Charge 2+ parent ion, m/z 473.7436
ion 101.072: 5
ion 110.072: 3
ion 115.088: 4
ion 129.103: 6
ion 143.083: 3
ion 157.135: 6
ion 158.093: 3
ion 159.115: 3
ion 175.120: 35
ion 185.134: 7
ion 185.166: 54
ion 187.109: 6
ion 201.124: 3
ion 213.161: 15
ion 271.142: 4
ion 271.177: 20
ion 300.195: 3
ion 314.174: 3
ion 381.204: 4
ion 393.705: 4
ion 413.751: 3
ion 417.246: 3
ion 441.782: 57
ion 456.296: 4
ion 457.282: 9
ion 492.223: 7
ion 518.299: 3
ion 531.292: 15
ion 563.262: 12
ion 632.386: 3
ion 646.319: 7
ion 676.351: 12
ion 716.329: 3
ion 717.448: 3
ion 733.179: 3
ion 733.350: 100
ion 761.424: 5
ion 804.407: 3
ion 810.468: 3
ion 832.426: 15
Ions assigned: 175.120 [y1], 492.223 [y4], 563.262 [y5], 676.351 [y6], 804.407 [y7], 143.083 [b2], 271.142 [b3], 158.093 [y1-NH3], 393.705 [y7-H2O 2+], 115.088 [a2], 101.072 [imm(Q)]
Assignment: AAQLAGMER
Probability correct: 99%
Modifications: none; Chemical formula: C38H67N13O13S; Monoisotopic mass: 945.4702 Da; Precursor mass error: +2.6 ppm; Cleavages seen: 5 of 8; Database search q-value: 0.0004; From protein: ParB-like nuclease domain protein (DEACI_0442, A0A8S0VVM7); Protein's organism: Acididesulfobacillus acetoxydans; Measured neutral mass: 945.473 Da; Order taken from the database: G6-E8

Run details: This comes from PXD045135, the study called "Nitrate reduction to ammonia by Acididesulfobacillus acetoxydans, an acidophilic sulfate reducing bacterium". The material is from Acididesulfobacillus acetoxydans. Acididesulfobacillus acetoxydans, an acidophilic sulfate reducer, was grown with nitrate or sulfate as electron acceptor to find enzymes of dissimilatory nitrate reduction to ammonium. Comparative proteomics of four biological replicates per condition was performed. Digest: trypsin. Acquired on Orbitrap Exploris 480 with HCD.